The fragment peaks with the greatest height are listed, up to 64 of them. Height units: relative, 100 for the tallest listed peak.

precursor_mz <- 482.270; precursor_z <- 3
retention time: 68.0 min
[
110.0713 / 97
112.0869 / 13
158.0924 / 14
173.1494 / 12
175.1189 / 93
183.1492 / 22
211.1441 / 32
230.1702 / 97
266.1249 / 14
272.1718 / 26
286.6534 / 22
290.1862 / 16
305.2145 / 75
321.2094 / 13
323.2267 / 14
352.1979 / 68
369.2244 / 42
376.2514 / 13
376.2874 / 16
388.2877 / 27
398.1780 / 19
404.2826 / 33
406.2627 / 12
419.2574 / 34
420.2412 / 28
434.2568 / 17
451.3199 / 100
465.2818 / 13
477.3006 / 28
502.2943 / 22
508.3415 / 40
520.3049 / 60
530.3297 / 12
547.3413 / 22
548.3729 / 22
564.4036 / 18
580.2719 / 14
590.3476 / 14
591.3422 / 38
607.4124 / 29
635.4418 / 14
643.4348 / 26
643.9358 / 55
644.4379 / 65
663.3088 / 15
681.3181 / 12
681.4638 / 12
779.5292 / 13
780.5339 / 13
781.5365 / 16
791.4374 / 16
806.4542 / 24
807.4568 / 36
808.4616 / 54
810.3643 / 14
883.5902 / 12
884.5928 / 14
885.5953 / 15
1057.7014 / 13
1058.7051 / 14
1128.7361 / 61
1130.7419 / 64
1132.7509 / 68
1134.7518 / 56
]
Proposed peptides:
#1 [TMTpro]-DC[Carbamidomethyl]TEALK[TMTpro] (prob. 90%)
PTMs: a TMTpro tag on the N-terminus, carbamidomethylation on C2 and a TMTpro tag on K7; Backbone bonds with an ion: 6 of 6; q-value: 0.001; Protein's organism: Homo sapiens; Neutral mass: 1443.788 Da; Stretches of unproven order: none
Annotation: 451.3199 [y1]; 305.2145 [whole tag]; 420.2412 [b1]; 564.4036 [y2]; 663.3088 [b3-H2O]; 810.3643 [b4]; 635.4418 [y3]; 580.2719 [b2]; 681.3181 [b3]

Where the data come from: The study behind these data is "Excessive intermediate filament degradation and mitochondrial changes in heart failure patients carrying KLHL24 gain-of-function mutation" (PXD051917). organism=Homo sapiens. Proteins were subjected to digestion with trypsin. The instrument was Orbitrap Exploris 480, and the fragmentation method was HCD.